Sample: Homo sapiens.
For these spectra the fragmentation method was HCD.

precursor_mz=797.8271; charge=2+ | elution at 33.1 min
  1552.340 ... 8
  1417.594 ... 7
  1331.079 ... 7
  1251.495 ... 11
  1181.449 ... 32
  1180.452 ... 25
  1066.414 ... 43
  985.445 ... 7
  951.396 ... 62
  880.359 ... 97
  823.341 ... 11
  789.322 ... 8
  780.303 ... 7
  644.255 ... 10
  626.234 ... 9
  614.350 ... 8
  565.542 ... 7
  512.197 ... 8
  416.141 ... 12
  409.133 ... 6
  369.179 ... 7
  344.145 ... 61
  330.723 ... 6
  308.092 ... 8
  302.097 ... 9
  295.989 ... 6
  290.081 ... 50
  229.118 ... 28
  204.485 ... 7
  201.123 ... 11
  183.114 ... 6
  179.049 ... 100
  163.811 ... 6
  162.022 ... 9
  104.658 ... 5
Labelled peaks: y(1)+ = 179.049; y(2)+ = 308.092; y(3)+ = 409.133; y(7)+ = 823.341; y(8)+ = 880.359; y(9)+ = 951.396; y(10)+ = 1066.414; y(11)+ = 1180.452; y(12)+ = 1251.495; b(2)+ = 229.118; b(3)+ = 344.145; b(6)+ = 644.255; b(10)+ = 985.445; y(2)-H2O+ = 290.081; b(5)-NH3+ = 512.197; b(6)-H2O+ = 626.234; a(2)+ = 201.123; precursor-NH3++ = 789.322; DDA internal = 302.097; DDAN internal = 416.141; y(11)+ 13C = 1181.449
Candidate: LDDANDAGGRNSTEC(cam) (very high, 99%)
Molecular formula: C59H95N21O29S
Intensity explained: 87%
Cleavages seen: 11 of 14
Source protein: DNA topoisomerase 2-alpha (TOP2A, P11388)
Protein positions: 441-455